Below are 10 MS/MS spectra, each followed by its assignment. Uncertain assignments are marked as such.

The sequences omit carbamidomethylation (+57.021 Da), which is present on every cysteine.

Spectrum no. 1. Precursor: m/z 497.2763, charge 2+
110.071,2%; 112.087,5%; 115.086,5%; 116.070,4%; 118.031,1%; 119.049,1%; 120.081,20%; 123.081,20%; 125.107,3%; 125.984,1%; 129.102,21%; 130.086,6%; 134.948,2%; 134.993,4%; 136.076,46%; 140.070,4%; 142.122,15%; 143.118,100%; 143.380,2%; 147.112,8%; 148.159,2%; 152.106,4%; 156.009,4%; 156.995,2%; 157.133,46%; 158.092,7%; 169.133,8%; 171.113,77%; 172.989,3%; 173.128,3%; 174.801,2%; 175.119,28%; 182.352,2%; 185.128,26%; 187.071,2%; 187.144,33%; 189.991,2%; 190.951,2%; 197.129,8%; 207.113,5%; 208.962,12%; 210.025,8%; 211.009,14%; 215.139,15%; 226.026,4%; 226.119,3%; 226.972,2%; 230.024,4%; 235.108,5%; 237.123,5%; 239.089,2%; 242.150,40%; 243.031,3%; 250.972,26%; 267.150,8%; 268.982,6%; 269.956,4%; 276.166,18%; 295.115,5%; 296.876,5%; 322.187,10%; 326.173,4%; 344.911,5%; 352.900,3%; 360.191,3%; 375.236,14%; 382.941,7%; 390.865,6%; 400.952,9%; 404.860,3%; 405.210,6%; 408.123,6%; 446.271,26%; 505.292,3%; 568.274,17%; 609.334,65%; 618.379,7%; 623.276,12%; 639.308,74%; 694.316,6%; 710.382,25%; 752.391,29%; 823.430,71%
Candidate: AVAIAYETR
Reliability: probable
Alternative assignments: n/a
Precursor neutral mass: 992.538 Da
Annotation: y1 at 175.119; y2 at 276.166; y3 at 405.210; y4 at 568.274; y5 at 639.308; y6 at 752.391; y7 at 823.430; b2 at 171.113; b3 at 242.150; y1-17 at 158.092; a2 at 143.118; internal AI-28 at 157.133; internal AI at 185.128; internal AY-28 at 207.113; internal AY at 235.108; immonium R-17 at 112.087; immonium Y at 136.076

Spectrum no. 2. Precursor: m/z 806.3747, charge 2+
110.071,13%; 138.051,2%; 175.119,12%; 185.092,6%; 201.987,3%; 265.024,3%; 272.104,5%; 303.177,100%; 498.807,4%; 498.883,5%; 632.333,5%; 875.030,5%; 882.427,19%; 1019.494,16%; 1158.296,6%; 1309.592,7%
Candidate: GTMTTTHSYTLDQR
Reliability: probable
Alternative assignments: n/a
Precursor neutral mass: 1610.735 Da
Annotation: y1 at 175.119; y2 at 303.177; y5 at 632.333; y7 at 882.427; y8 at 1019.494; b12 at 1309.592; b3-18 at 272.104; immonium H at 110.071

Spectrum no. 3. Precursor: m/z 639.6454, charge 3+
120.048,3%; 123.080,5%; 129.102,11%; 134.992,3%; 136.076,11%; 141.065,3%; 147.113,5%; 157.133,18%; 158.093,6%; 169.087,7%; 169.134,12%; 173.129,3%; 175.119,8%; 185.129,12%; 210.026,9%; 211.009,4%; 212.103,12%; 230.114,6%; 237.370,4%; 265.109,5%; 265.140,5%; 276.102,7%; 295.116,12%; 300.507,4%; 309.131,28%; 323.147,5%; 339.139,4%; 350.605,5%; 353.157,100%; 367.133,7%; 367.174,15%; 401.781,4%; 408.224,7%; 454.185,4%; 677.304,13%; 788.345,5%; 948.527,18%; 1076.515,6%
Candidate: IAEADAQAASAIQTAENDK
Reliability: uncertain
Alternative assignments: n/a
Precursor neutral mass: 1915.914 Da
Annotation: y1 at 147.113; y6 at 677.304; y10 at 1076.515; b2 at 185.129; y1-18 at 129.102; y7-17 at 788.345; a2 at 157.133

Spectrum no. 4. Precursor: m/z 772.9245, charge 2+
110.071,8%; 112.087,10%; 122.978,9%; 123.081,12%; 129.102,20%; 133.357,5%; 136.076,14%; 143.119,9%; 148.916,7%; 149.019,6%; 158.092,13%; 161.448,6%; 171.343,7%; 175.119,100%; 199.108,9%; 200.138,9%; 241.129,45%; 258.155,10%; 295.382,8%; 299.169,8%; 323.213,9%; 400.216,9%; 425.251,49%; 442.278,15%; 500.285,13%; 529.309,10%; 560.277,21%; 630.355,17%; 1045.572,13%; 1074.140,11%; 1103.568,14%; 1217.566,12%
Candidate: TRLETNSITSPGLR
Reliability: probable
Alternative assignments: n/a
Precursor neutral mass: 1543.834 Da
Annotation: y1 at 175.119; y4 at 442.278; y5 at 529.309; y6 at 630.355; y10 at 1045.572; b2 at 258.155; b4 at 500.285; b10 at 1103.568; y1-17 at 158.092; y4-17 at 425.251; b2-17 at 241.129; immonium R-17 at 112.087

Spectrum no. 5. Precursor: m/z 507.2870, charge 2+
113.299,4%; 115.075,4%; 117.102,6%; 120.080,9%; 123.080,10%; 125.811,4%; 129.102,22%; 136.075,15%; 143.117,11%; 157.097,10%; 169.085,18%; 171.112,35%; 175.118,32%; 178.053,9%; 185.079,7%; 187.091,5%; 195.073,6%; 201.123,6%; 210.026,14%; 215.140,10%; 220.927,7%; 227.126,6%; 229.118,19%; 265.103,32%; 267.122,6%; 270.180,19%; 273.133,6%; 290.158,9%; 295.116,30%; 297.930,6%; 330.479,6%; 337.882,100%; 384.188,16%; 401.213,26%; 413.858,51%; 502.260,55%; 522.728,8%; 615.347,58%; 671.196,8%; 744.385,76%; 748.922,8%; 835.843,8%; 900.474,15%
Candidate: LGVEITPER
Reliability: secure
Alternative assignments: n/a
Precursor neutral mass: 1012.559 Da
Annotation: y1 at 175.118; y3 at 401.213; y4 at 502.260; y5 at 615.347; y6 at 744.385; y8 at 900.474; b2 at 171.112; b3 at 270.180; y3-17 at 384.188; a2 at 143.117; internal GV-28 at 129.102; internal GV at 157.097; internal VE-28 at 201.123; internal IT at 215.140; internal VE at 229.118

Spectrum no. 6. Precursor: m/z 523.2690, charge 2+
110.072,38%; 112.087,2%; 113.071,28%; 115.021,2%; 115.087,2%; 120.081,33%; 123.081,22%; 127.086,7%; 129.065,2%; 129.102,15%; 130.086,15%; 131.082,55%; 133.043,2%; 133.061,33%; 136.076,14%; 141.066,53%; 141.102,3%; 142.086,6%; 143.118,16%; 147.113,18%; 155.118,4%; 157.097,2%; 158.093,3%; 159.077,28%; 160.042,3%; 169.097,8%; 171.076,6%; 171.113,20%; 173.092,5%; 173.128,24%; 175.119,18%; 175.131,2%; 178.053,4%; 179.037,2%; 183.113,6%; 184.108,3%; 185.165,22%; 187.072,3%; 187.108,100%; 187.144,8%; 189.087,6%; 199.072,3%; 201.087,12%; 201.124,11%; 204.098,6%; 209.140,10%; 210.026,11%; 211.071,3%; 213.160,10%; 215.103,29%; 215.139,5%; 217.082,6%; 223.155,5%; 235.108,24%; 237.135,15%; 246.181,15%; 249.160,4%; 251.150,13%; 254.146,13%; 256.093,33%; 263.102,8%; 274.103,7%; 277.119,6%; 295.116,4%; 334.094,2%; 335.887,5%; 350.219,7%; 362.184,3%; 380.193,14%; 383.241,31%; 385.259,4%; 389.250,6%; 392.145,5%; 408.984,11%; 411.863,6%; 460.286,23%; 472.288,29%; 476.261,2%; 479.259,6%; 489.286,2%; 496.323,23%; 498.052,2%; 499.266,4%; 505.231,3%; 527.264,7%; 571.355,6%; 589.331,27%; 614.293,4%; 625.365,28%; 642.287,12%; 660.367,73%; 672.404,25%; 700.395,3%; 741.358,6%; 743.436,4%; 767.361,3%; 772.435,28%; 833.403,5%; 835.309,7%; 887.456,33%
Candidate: GTDFELHVK
Reliability: secure
Alternative assignments: n/a
Precursor neutral mass: 1044.523 Da
Annotation: y1 at 147.113; y2 at 246.181; y3 at 383.241; y4 at 496.323; y5 at 625.365; y6 at 772.435; y7 at 887.456; b2 at 159.077; b3 at 274.103; y1-18 at 129.102; y1-17 at 130.086; b2-18 at 141.066; b3-18 at 256.093; a2 at 131.082; internal LHV at 350.219; internal ELH-18 at 362.184; internal ELH at 380.193; internal DFE at 392.145; internal ELHV at 479.259; internal DFEL at 505.231; internal FELH at 527.264; immonium H at 110.072; immonium F at 120.081

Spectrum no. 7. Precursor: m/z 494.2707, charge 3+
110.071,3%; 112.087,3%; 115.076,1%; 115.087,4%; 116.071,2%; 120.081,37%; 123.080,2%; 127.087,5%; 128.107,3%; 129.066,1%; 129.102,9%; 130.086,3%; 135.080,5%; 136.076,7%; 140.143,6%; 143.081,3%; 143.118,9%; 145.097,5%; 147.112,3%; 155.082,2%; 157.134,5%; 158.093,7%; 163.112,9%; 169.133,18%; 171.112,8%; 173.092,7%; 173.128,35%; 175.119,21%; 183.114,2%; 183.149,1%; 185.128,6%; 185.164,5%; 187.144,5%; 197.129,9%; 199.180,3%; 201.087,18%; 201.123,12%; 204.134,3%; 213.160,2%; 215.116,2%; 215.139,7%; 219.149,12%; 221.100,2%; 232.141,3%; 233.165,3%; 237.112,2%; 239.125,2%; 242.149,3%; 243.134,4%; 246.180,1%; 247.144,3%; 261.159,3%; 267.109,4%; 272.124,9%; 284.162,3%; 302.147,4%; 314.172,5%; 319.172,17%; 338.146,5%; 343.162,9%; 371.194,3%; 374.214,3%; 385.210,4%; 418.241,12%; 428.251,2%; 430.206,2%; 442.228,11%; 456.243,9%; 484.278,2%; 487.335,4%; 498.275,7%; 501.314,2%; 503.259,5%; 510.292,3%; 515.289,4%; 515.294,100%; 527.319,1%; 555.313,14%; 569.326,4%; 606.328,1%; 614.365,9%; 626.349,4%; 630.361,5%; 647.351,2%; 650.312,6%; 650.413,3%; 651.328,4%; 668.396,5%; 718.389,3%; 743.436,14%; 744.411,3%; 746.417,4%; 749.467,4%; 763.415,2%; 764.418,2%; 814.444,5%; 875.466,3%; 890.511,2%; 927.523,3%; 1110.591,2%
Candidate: EHAPVLALFEQAR
Reliability: probable
Alternative assignments: n/a
Precursor neutral mass: 1479.790 Da
Annotation: y1 at 175.119; y3 at 374.214; y4 at 503.259; y6 at 763.415; b2 at 267.109; b3 at 338.146; b6 at 647.351; b7 at 718.389; y1-17 at 158.093; y9-17^2+ at 515.289; immonium H at 110.071; immonium R-17 at 112.087; immonium F at 120.081

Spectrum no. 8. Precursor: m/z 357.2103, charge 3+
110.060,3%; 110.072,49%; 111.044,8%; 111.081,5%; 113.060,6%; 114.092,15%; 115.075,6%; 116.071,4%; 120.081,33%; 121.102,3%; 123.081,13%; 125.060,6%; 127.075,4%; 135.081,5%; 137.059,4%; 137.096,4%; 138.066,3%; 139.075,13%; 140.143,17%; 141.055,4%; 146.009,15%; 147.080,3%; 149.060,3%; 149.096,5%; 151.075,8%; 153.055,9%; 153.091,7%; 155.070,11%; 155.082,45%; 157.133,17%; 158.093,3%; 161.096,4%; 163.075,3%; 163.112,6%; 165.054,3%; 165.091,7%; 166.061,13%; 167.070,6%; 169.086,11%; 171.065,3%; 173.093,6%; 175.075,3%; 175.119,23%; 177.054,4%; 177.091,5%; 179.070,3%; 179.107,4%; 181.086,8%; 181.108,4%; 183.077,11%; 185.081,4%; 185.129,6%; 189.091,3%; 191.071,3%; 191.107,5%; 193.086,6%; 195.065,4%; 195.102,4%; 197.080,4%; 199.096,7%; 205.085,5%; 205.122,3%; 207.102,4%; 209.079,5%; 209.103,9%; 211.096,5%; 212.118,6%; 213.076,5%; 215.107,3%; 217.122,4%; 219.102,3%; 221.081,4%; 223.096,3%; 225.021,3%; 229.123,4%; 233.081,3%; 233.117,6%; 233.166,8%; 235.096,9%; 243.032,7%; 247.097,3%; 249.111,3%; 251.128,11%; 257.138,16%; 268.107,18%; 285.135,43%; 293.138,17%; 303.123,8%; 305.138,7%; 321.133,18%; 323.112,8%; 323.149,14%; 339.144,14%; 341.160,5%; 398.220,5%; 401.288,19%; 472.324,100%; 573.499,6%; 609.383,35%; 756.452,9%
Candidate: EAIFHALIR
Reliability: probable
Alternative assignments: n/a
Precursor neutral mass: 1068.609 Da
Annotation: y1 at 175.119; y3 at 401.288; y4 at 472.324; y5 at 609.383; y6 at 756.452; y1-17 at 158.093; b2-18 at 183.077; a2 at 173.093; internal IFH at 398.220; immonium H at 110.072; immonium F at 120.081

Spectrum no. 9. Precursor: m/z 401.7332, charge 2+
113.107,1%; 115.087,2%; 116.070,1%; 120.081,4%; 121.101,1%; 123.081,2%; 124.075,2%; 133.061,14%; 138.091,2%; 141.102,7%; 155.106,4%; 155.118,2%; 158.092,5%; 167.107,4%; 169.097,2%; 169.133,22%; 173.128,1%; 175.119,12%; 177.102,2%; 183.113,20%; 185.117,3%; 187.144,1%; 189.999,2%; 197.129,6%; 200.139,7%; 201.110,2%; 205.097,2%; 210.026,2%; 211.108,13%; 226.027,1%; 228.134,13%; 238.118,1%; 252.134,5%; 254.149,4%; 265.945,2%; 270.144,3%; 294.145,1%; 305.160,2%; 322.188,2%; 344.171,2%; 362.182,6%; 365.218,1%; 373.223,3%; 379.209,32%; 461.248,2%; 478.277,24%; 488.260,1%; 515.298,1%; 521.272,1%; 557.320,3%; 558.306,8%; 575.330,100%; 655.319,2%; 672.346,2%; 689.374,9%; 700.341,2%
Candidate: INPVGFR
Reliability: secure
Alternative assignments: n/a
Precursor neutral mass: 801.452 Da
Annotation: y1 at 175.119; y2 at 322.188; y3 at 379.209; y4 at 478.277; y5 at 575.330; y6 at 689.374; b2 at 228.134; y1-17 at 158.092; y2-17 at 305.160; y3-17 at 362.182; y4-17 at 461.248; y5-17 at 558.306; y6-17 at 672.346; b2-17 at 211.108; a2 at 200.139; internal PV-28 at 169.133; internal GF-28 at 177.102; internal PV at 197.129; internal GF at 205.097; internal PVG at 254.149; immonium F at 120.081

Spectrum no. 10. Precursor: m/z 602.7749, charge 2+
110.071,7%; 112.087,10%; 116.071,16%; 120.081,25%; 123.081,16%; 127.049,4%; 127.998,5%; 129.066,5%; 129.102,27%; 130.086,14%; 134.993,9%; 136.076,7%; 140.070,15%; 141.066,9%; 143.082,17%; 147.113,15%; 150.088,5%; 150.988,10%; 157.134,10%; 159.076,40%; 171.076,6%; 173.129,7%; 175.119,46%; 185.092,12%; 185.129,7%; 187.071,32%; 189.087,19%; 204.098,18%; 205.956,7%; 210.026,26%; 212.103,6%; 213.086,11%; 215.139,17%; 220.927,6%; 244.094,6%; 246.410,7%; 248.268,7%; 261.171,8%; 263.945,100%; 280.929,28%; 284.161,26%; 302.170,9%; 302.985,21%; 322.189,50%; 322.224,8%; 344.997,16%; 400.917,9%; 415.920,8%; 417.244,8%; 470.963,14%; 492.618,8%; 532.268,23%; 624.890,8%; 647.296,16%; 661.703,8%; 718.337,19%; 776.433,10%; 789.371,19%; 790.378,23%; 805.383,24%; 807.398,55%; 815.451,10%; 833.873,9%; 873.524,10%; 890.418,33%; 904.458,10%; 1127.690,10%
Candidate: DAQTAADDLER
Reliability: secure
Alternative assignments: n/a
Precursor neutral mass: 1203.535 Da
Annotation: y1 at 175.119; y3 at 417.244; y4 at 532.268; y5 at 647.296; y6 at 718.337; y7 at 789.371; y8 at 890.418; b2 at 187.071; a2 at 159.076; immonium R-17 at 112.087

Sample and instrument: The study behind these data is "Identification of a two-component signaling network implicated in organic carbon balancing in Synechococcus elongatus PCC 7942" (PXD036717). Taxon: Synechococcus elongatus PCC 7942 = FACHB-805. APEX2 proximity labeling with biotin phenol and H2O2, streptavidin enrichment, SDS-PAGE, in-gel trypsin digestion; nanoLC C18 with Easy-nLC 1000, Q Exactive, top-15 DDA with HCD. Digestion was done with trypsin. Mass spectrometer: Q Exactive. The software merged each recognised isotope cluster into one peak at charge 1.